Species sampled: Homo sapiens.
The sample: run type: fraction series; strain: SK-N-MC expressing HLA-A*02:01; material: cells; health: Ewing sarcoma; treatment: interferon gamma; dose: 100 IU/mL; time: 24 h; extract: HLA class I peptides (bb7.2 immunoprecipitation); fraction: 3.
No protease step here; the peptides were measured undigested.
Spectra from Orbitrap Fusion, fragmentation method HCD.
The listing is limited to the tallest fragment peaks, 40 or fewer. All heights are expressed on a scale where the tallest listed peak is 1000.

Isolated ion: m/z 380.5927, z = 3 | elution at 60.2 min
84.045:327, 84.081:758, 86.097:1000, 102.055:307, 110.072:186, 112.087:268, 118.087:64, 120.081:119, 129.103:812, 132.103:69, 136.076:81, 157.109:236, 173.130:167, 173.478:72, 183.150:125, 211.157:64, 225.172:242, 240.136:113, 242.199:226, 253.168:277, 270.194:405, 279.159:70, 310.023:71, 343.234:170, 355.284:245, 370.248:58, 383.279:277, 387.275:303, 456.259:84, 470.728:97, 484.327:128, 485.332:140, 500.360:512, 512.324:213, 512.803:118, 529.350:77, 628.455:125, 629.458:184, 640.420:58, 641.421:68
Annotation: 84.045 is immonium E-H2O, 84.081 is immonium K-NH3, 86.097 is immonium L/I, 102.055 is immonium E, 112.087 is immonium R-NH3, 132.103 is y(1)+, 242.199 is a(2)+, 253.168 is b(2)-NH3+, 270.194 is b(2)+, 355.284 is a(3)+, 370.248 is y(3)-NH3+, 383.279 is b(3)+, 387.275 is y(3)+, 484.327 is a(4)+, 500.360 is y(4)+, 512.324 is b(4)+, 628.455 is y(5)+, 640.420 is b(5)+
Possible sequences:
- RLLEKIRVL - 99%
Mods: none
Molecular formula: C52H98N16O12
Share of listed intensity explained: 62%
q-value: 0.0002
Protein's organism: Homo sapiens
Precursor neutral mass: 1138.756 Da
Stretches of unproven order: R1-L2, R7-V8